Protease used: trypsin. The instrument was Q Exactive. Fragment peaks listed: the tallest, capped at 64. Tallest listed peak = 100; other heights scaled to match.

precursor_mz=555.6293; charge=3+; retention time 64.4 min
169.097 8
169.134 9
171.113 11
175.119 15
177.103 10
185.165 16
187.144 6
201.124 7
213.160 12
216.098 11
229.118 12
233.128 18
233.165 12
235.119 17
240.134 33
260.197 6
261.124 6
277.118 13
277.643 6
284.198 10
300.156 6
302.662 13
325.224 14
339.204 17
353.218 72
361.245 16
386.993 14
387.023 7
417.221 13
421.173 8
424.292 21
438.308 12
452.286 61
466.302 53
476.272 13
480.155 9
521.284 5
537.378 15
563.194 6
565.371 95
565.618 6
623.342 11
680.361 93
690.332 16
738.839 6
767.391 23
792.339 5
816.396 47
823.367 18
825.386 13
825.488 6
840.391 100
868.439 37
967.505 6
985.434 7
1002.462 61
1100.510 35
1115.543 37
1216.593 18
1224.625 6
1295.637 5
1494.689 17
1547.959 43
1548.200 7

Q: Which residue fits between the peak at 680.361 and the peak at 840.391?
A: The interval measures 160.030 and matches cysteine (C) with carbamidomethylation, residue mass 160.031.

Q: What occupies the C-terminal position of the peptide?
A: Residue: lysine (K).

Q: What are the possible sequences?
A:
* VPAALIPYC(+57.02)GFDTIK 0.99

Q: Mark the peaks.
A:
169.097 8 ?
169.134 9 a2
171.113 11 ?
175.119 15 ?
177.103 10 ?
185.165 16 ?
187.144 6 ?
201.124 7 ?
213.160 12 ?
216.098 11 ?
229.118 12 ?
233.128 18 ?
233.165 12 ?
235.119 17 ?
240.134 33 internal-PAA
260.197 6 y2
261.124 6 ?
277.118 13 ?
277.643 6 ?
284.198 10 ?
300.156 6 ?
302.662 13 ?
325.224 14 ?
339.204 17 b4
353.218 72 internal-PAAL
361.245 16 y3
386.993 14 ?
387.023 7 ?
417.221 13 ?
421.173 8 internal-GFDT
424.292 21 a5
438.308 12 ?
452.286 61 b5
466.302 53 internal-PAALI
476.272 13 y4
480.155 9 internal-C(+57.02)GFD
521.284 5 ?
537.378 15 a6
563.194 6 ?
565.371 95 b6
565.618 6 ?
623.342 11 y5
680.361 93 y6
690.332 16 ?
738.839 6 ?
767.391 23 ?
792.339 5 ?
816.396 47 ?
823.367 18 y7-NH3
825.386 13 ?
825.488 6 b8
840.391 100 y7
868.439 37 ?
967.505 6 b9-H2O
985.434 7 ?
1002.462 61 ?
1100.510 35 y9
1115.543 37 ?
1216.593 18 ?
1224.625 6 ?
1295.637 5 ?
1494.689 17 ?
1547.959 43 ?
1548.200 7 ?
Probably mixed in: SGAVIPHVYAAGEVTGGVHGANR (4+), giving y1 175.119, b3 216.098, y4 417.221, y8 767.391, y9 868.439